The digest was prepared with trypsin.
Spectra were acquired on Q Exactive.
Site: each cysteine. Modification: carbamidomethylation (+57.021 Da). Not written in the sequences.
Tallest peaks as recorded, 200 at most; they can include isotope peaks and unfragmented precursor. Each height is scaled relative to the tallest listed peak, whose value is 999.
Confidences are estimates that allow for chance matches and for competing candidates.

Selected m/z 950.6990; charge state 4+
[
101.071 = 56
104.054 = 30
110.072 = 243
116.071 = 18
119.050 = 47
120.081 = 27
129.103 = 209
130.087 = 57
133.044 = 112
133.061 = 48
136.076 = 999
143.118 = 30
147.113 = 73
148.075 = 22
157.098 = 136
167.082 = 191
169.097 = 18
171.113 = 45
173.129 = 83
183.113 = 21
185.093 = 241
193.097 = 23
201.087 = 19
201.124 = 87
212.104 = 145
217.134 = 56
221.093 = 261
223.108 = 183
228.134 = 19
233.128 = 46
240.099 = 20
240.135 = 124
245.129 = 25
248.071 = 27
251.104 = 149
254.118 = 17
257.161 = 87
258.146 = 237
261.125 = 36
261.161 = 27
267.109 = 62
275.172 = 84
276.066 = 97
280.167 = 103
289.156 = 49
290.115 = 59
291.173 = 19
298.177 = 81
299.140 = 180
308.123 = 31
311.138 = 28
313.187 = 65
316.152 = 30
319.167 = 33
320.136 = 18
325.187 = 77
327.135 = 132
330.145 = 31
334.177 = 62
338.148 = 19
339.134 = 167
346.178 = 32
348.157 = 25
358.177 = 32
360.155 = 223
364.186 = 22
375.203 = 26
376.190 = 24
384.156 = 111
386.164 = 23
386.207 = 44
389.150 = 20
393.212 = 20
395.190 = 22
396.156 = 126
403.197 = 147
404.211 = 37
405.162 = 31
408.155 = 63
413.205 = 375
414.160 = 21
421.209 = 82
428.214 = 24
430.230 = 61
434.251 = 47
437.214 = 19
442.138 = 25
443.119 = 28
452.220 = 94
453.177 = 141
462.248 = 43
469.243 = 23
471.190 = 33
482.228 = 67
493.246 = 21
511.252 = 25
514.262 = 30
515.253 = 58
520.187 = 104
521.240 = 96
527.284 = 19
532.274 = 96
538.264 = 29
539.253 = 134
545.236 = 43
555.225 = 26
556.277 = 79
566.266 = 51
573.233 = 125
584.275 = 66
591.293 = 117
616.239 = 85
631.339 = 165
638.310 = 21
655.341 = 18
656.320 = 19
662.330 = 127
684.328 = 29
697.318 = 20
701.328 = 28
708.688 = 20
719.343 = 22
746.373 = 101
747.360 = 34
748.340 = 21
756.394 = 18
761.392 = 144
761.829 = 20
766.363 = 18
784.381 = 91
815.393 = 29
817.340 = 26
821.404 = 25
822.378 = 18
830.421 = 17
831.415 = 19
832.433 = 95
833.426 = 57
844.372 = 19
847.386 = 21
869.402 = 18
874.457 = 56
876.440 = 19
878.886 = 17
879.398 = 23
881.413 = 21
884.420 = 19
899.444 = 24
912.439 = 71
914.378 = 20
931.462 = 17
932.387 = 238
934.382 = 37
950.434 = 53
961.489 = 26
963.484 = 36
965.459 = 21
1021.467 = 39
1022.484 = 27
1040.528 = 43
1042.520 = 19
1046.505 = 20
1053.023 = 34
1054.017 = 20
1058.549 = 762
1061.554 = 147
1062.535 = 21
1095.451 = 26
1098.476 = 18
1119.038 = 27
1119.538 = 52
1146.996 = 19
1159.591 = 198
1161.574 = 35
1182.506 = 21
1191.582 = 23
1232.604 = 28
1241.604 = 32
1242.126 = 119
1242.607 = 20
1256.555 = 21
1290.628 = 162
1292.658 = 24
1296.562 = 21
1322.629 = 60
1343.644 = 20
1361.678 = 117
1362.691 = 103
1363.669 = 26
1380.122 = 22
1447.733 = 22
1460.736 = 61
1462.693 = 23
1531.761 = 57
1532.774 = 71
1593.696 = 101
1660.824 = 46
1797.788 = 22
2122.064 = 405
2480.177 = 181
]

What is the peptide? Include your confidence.
YGLSYYPSLDCPFDPNLHEAVAMTPSKDVQEQK (0.99)

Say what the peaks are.
147.113 (y1) | 275.172 (y2) | 404.211 (y3) | 532.274 (y4) | 631.339 (y5) | 746.373 (y6) | 874.457 (y7) | 961.489 (y8) | 1058.549 (y9) | 1159.591 (y10) | 1290.628 (y11) | 1361.678 (y12) | 1460.736 (y13) | 1531.761 (y14) | 1660.824 (y15) | 899.444 (y16(2+)) | 2122.064 (y19) | 1061.554 (y19(2+)) | 1119.038 (y20(2+)) | 221.093 (b2) | 334.177 (b3) | 421.209 (b4) | 584.275 (b5) | 129.103 (y1-H2O) | 130.087 (y1-NH3) | 257.161 (y2-H2O) | 258.146 (y2-NH3) | 386.207 (y3-H2O) | 514.262 (y4-H2O) | 515.253 (y4-NH3) | 1040.528 (y9-H2O) | 1343.644 (y12-H2O) | 1053.023 (y19-NH3(2+)) | 1232.604 (y22-NH3(2+)) | 403.197 (b4-H2O) | 566.266 (b5-H2O) | 193.097 (a2) | 393.212 (a4) | 556.277 (a5) | 143.118 (int GL-CO) | 157.098 (int PS-CO) | 167.082 (int PS-H2O) | 171.113 (int GL) | 173.129 (int LS-CO) | 183.113 (int LS-H2O) | 185.093 (int PS) | 201.087 (int EA) | 201.124 (int LS) | 212.104 (int PN) | 217.134 (int PF-CO) | 223.108 (int SY-CO) | 228.134 (int NL) | 233.128 (int YP-CO) | 245.129 (int PF) | 248.071 (int DC-CO) | 251.104 (int SY) | 261.125 (int YP) | 267.109 (int HE) | 276.066 (int DC) | 280.167 (int PSL-H2O) | 298.177 (int PSL) | 299.140 (int YY-CO) | 313.187 (int PSK) | 316.152 (int SLD) | 320.136 (int HEA-H2O) | 325.187 (int PNL) | 327.135 (int YY) | 330.145 (int YPS-H2O) | 338.148 (int HEA) | 346.178 (int LSY-H2O) | 348.157 (int YPS) | 360.155 (int PFD) | 364.186 (int LSY) | 389.150 (int LDC) | 405.162 (int CPF) | 413.205 (int PSLD) | 428.214 (int PSKD) | 430.230 (int SKDV) | 437.214 (int HEAV) | 462.248 (int PNLH) | 520.187 (int DCPF) | 527.284 (int PSKDV) | 573.233 (int PSLDC) | 591.293 (int PNLHE) | 655.341 (int PSKDVQ) | 662.330 (int PNLHEA) | 101.071 (Imm-Q) | 104.054 (Imm-M) | 110.072 (Imm-H) | 120.081 (Imm-F) | 133.044 (Imm-C(cam)) | 136.076 (Imm-Y) | 1119.538 (y20(2+) isotope) | 1362.691 (y12 isotope) | 1532.774 (y14 isotope)

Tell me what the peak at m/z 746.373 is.
The peak at m/z 746.373 is the ion y6, which here means the last 6 residues (DVQEQK), charge 1+.

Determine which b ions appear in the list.
b2, b3, b4 and b5.

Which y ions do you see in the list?
y1, y2, y3, y4, y5, y6, y7, y8, y9, y10, y11, y12, y13, y14, y15, y16, y19 and y20.

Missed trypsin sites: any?
1, C-terminal to K27.